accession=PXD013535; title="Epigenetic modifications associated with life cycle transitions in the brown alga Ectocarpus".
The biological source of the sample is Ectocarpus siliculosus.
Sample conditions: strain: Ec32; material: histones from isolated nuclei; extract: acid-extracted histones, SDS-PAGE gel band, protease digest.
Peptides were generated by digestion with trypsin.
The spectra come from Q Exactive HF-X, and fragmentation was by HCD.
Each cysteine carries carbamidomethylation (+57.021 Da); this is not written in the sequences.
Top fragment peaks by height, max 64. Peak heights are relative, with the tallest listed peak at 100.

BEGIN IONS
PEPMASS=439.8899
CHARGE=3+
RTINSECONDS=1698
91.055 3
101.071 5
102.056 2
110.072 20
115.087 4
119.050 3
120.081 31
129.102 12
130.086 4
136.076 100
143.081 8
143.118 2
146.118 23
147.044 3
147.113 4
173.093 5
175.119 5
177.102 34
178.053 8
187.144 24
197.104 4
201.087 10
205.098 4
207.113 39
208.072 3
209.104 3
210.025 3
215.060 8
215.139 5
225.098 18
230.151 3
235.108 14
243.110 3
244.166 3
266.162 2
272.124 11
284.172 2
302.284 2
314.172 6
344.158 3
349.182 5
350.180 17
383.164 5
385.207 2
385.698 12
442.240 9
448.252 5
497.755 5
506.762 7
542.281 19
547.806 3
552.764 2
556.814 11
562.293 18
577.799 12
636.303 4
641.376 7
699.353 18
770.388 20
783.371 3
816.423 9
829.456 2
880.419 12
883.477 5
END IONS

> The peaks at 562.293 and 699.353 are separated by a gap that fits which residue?
The gap amounts to 137.060; the matching residue is histidine (H) at residue mass 137.059.

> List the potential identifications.
YAAEIAHNVSSR
Confidence: firm

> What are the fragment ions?
  136.08 Y immonium
  207.11 a2
  770.39 y7
  110.07 H immonium
  542.28 y10²⁺
  562.29 y5
  699.35 y6
  350.18 y6²⁺
  235.11 b2
  385.70 y7²⁺
  577.80 y11²⁺
  272.12 internal AAE
  201.09 internal AE
  442.24 y8²⁺
  143.08 internal AA
  506.76 y9²⁺
  314.17 internal AEI
  497.76 y9-H2O²⁺
  175.12 y1
  448.25 y4
  883.48 y8
  349.18 y3
  173.09 internal AE-CO
  115.09 internal AA-CO
  209.10 internal AH
  102.06 E immonium
  385.21 internal AAEI

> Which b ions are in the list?
b2.

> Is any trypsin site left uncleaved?
The peptide contains none.